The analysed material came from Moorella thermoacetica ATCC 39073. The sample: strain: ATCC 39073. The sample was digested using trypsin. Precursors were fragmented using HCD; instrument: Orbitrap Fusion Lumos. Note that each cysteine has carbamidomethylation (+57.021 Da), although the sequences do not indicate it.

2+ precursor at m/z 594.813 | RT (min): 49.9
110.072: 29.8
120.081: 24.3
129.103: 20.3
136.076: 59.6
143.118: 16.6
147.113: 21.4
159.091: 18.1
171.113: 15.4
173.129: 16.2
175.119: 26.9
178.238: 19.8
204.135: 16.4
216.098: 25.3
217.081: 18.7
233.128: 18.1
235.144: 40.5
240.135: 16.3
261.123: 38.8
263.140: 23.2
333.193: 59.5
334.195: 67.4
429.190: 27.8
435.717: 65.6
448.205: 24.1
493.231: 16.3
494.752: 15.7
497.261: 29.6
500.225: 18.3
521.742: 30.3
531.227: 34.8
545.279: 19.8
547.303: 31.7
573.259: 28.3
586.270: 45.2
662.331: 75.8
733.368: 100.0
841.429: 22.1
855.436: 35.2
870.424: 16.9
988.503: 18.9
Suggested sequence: VTFNSHWLGK [0.99]
Modified residues: none; Molecular formula: C56H81N15O14; Theoretical neutral mass: 1187.6087 Da; Bonds covered: 5 of 9; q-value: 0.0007; Measured neutral mass: 1187.611 Da
Fragment annotation:
110.072: 29.8 immonium H
120.081: 24.3 immonium F
129.103: 20.3 y1-18
136.076: 59.6 n/a
143.118: 16.6 n/a
147.113: 21.4 y1
159.091: 18.1 immonium W
171.113: 15.4 n/a
173.129: 16.2 a2
175.119: 26.9 n/a
178.238: 19.8 n/a
204.135: 16.4 y2
216.098: 25.3 n/a
217.081: 18.7 n/a
233.128: 18.1 n/a
235.144: 40.5 n/a
240.135: 16.3 n/a
261.123: 38.8 n/a
263.140: 23.2 n/a
333.193: 59.5 n/a
334.195: 67.4 n/a
429.190: 27.8 n/a
435.717: 65.6 n/a
448.205: 24.1 n/a
493.231: 16.3 n/a
494.752: 15.7 y8^2
497.261: 29.6 n/a
500.225: 18.3 n/a
521.742: 30.3 n/a
531.227: 34.8 n/a
545.279: 19.8 y9^2
547.303: 31.7 n/a
573.259: 28.3 n/a
586.270: 45.2 n/a
662.331: 75.8 n/a
733.368: 100.0 n/a
841.429: 22.1 y7
855.436: 35.2 n/a
870.424: 16.9 n/a
988.503: 18.9 y8